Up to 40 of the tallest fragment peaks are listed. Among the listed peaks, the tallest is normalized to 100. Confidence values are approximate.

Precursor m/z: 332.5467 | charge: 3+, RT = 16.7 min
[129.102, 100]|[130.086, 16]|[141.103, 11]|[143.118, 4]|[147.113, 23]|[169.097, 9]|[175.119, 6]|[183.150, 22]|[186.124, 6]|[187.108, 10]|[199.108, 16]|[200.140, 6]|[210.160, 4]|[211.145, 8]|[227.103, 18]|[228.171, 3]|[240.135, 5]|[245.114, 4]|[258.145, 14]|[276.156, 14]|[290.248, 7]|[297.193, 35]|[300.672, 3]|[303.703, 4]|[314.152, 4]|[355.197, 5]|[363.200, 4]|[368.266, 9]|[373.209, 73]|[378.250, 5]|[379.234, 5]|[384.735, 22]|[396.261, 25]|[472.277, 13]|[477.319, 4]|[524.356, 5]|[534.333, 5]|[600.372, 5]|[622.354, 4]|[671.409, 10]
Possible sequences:
1. KVPAKVPEK (99%)
Calculated monoisotopic mass: 994.6175 Da | Precursor error: +0.8 ppm | Neutral mass: 994.618 Da | Residues the ladder does not order: K1-V2
Ions assigned:
[129.102, 100] = y1-H2O|[130.086, 16] = y1-NH3|[141.103, 11] = int PA-CO|[143.118, 4] = ?|[147.113, 23] = y1|[169.097, 9] = int PA|[175.119, 6] = ?|[183.150, 22] = ?|[186.124, 6] = ?|[187.108, 10] = y3 2+|[199.108, 16] = int PE-CO|[200.140, 6] = int AK|[210.160, 4] = b2-H2O|[211.145, 8] = b2-NH3|[227.103, 18] = int PE|[228.171, 3] = b2|[240.135, 5] = ?|[245.114, 4] = ?|[258.145, 14] = y2-H2O|[276.156, 14] = y2|[290.248, 7] = ?|[297.193, 35] = int PAK|[300.672, 3] = ?|[303.703, 4] = b6-NH3 2+|[314.152, 4] = ?|[355.197, 5] = y3-H2O|[363.200, 4] = ?|[368.266, 9] = a4|[373.209, 73] = y3|[378.250, 5] = b4-H2O|[379.234, 5] = b4-NH3|[384.735, 22] = y7 2+|[396.261, 25] = b4|[472.277, 13] = y4|[477.319, 4] = ?|[524.356, 5] = b5|[534.333, 5] = ?|[600.372, 5] = y5|[622.354, 4] = int PAKVPE|[671.409, 10] = y6

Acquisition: Source organism: Homo sapiens. Sample conditions: clinical group: histologically normal; time: fetal; material: heart; extract: basic reversed-phase peptide fractionation; method: basic reversed-phase fractionation, LTQ Orbitrap Elite; fraction: 05. Proteolytic enzyme: trypsin. Which fragmentation method? HCD.